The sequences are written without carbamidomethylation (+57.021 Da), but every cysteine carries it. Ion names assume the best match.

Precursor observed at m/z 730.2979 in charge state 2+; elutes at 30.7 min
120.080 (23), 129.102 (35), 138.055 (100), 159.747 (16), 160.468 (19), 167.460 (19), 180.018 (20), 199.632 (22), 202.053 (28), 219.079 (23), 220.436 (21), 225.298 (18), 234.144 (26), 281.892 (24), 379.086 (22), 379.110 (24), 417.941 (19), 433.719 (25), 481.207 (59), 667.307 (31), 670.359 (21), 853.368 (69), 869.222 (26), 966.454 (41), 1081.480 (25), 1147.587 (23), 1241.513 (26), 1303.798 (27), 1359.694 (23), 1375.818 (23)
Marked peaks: y2 +SK = 234.144 | y4 +SC = 481.207 | y6 +SV = 667.307 | y8 +GE = 853.368 | y9 +L = 966.454 | y10 +D = 1081.480 | y11 +C = 1241.513 | b2 +AM[+15.9949] = 219.079 | b3 +C = 379.110 | y1-H2O = 129.102
Candidates:
1. AM[+15.9949]CDLGESVSCSK | firm
Elemental formula: C55H94N16O24S3
Calculated mass: 1458.5789 Da
Error: +1.6 ppm
Share of listed intensity explained: 41%
Cleavages seen: 7 of 12
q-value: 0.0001
Species: Sparus aurata
Measured neutral mass: 1458.581 Da
Residues whose order the peaks leave open: A1-M2, G6-E7, S8-V9, S10-C11, S12-K13

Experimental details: The sample comes from Sparus aurata. Recorded for this sample: material: liver; trial: net handling; time: 45 days. The enzyme used for digestion was trypsin. Instrument | Q Exactive.